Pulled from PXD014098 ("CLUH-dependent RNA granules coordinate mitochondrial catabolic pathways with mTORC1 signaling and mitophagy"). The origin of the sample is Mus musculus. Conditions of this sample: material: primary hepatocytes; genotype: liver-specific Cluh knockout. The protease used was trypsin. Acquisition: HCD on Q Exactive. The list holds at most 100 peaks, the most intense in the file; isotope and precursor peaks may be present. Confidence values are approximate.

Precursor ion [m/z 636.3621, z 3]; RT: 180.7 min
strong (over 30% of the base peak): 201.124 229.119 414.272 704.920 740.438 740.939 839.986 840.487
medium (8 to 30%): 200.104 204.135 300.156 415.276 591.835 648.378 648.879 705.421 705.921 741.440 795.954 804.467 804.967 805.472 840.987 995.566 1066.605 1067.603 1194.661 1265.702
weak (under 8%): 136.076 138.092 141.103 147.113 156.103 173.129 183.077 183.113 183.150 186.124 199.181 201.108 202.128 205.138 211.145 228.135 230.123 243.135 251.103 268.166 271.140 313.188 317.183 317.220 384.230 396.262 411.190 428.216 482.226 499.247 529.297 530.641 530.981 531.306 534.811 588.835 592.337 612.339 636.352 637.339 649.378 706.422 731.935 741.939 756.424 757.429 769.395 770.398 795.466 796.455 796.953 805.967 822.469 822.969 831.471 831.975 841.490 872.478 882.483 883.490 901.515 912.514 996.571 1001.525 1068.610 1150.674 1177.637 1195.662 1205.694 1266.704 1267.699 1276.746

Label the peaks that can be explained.
y1 (147.11), internal PL-CO (183.15), y2-H2O (186.12), internal AQ (200.10), internal AQ isotope (201.11), a2 (201.12), a2 isotope (202.13), y2 (204.14), y2 isotope (205.14), internal PL (211.15), internal IN (228.14), b2 (229.12), b2 isotope (230.12), internal PLG (268.17), internal AQA (271.14), b3 (300.16), internal LAQ (313.19), y3 (317.22), y4-H2O (396.26), b4-NH3 (411.19), y4 (414.27), y4 isotope (415.28), b4 (428.22), b5-NH3 (482.23), b5 (499.25), y5 (529.30), y10++ (534.81), y11++ (591.84), y11++ isotope (592.34), b6 (612.34), y12++ (648.38), y12++ isotope (648.88), y12++ 2nd isotope (649.38), y13++ (704.92), y13++ isotope (705.42), y13++ 2nd isotope (705.92), y13++ 3rd isotope (706.42), y14++ (740.44), y14++ isotope (740.94), y14++ 2nd isotope (741.44), y14++ 3rd isotope (741.94), y7 (756.42), y7 isotope (757.43), y15-H2O++ (795.47), y15-NH3++ (795.95), y15-NH3++ isotope (796.46), y15-NH3++ 2nd isotope (796.95), y15++ (804.47), y15++ isotope (804.97), y15++ 2nd isotope (805.47), y15++ 3rd isotope (805.97), y16-NH3++ (831.47), y16-NH3++ isotope (831.98), y16++ (839.99), y16++ isotope (840.49), y16++ 2nd isotope (840.99), y16++ 3rd isotope (841.49), b17-NH3++ (872.48), y9 (912.51), b9 (995.57), b9 isotope (996.57), b12 (1265.70), b12 isotope (1266.70), b12 2nd isotope (1267.70)

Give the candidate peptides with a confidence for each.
{"DLAQALINRGVNLDPLGK": "confident"}

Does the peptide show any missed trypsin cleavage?
1 missed, following R9.